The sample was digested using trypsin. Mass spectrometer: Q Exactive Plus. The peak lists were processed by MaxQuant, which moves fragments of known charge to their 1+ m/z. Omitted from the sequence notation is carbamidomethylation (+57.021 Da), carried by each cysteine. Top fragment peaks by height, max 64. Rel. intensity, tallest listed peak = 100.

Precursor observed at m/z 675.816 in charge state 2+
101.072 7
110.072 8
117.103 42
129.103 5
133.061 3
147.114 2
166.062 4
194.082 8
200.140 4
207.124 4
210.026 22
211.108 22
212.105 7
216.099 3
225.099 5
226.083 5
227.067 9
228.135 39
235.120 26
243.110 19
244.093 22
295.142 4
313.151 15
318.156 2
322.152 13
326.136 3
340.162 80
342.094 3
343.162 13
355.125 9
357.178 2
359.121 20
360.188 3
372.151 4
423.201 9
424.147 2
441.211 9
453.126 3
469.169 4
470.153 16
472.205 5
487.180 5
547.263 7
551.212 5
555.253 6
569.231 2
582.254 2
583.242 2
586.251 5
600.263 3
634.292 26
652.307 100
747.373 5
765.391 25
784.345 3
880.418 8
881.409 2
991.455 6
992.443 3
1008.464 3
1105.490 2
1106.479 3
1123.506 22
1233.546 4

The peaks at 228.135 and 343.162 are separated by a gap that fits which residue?
The gap is 115.027, which matches aspartate (D), residue mass 115.027.

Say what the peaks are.
243.110 = y2 +HS; 340.162 = y3 +P; 441.211 = y4 +T; 555.253 = y5 +N; 652.307 = y6 +P; 765.391 = y7 +L; 880.418 = y8 +D; 1123.506 = y10 +DQ; 228.135 = b2 +VQ; 343.162 = b3 +D; 586.251 = b5 +QD; 225.099 = y2-18; 322.152 = y3-18; 423.201 = y4-18; 634.292 = y6-18; 991.455 = y9-17; 1105.490 = y10-18; 1106.479 = y10-17; 1233.546 = y11-18; 211.108 = b2-17; 326.136 = b3-17; 200.140 = a2; 207.124 = int. PH-28; 212.105 = int. PN; 216.099 = int. NT; 235.120 = int. PH; 244.093 = int. QD; 295.142 = int. PNT-18; 313.151 = int. PNT; 357.178 = int. QDL; 359.121 = int. DQD; 372.151 = int. QDQ; 472.205 = int. DQDL; 487.180 = int. QDQD; 547.263 = int. PNTPH; 101.072 = imm Q; 110.072 = imm H

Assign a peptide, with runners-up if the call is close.
VQDQDLPNTPHS
Estimated confidence: 99%

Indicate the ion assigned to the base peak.
m/z 652.307 represents y6, namely the last 6 residues (PNTPHS), charge 1+.

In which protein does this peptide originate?
Desmocollin-1 (DSC1, Q08554), residues 377 to 388.

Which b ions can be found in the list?
b2, b3 and b5.

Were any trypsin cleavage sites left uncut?
There are none.